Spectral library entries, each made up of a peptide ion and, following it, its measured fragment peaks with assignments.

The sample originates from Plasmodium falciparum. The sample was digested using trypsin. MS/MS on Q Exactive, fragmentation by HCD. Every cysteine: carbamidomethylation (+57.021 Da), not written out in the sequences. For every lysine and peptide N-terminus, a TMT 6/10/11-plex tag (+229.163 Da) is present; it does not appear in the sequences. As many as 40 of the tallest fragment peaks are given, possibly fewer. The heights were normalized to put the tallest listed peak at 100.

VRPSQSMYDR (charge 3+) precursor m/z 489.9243
(112.09, 19) (imm R-NH3),
(115.09, 13),
(116.07, 13),
(136.08, 52) (imm Y),
(140.08, 5),
(157.10, 6),
(157.11, 6) (y1-H2O),
(158.06, 6),
(158.09, 18) (y1-NH3),
(175.12, 100) (y1),
(230.17, 14) (intact tag),
(243.17, 6) (b2(2+)),
(267.12, 6),
(273.12, 10) (y2-NH3),
(279.10, 6) (int YD),
(290.15, 6) (y2),
(301.24, 8) (a1),
(312.71, 6),
(329.24, 18) (b1),
(346.27, 6),
(385.25, 6),
(399.25, 6) (b5(2+)),
(428.76, 16),
(436.18, 9) (y3-NH3),
(440.32, 8),
(442.76, 26) (b6(2+)),
(443.32, 7),
(453.21, 13) (y3),
(468.31, 40) (b2-NH3),
(494.28, 15),
(508.28, 8) (b7(2+)),
(584.25, 10) (y4),
(647.33, 9) (b9(2+)),
(652.40, 7) (b4-NH3),
(655.82, 7),
(657.32, 7),
(671.28, 18) (y5),
(782.31, 7) (y6-NH3),
(886.37, 7) (y7),
(983.42, 15) (y8)
Chance of being right: 0.99

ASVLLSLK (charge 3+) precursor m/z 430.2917
(120.08, 3),
(173.13, 24) (int LS-CO),
(176.16, 2),
(183.11, 3) (int LS-H2O),
(201.12, 4) (int LS),
(213.94, 3),
(230.17, 32) (intact tag),
(246.17, 2),
(248.18, 3),
(273.21, 5) (a1),
(301.21, 13) (b1),
(303.09, 3),
(331.25, 3),
(358.23, 2),
(359.03, 2),
(359.25, 3) (y1-NH3),
(360.03, 6),
(360.24, 8) (a2),
(370.23, 6) (b2-H2O),
(375.27, 3),
(376.28, 85) (y1),
(387.24, 3),
(388.24, 66) (b2),
(441.30, 3),
(457.30, 4),
(459.31, 39) (a3),
(469.30, 11) (b3-H2O),
(486.30, 4),
(486.32, 4) (y7-NH3(2+)),
(487.31, 100) (b3),
(489.36, 26) (y2),
(558.38, 2) (y3-H2O),
(572.40, 8) (a4),
(576.39, 46) (y3),
(586.38, 3),
(599.39, 3),
(600.39, 61) (b4),
(689.48, 6) (y4),
(713.48, 6) (b5),
(782.50, 4) (b6-H2O)
Chance of being right: 0.99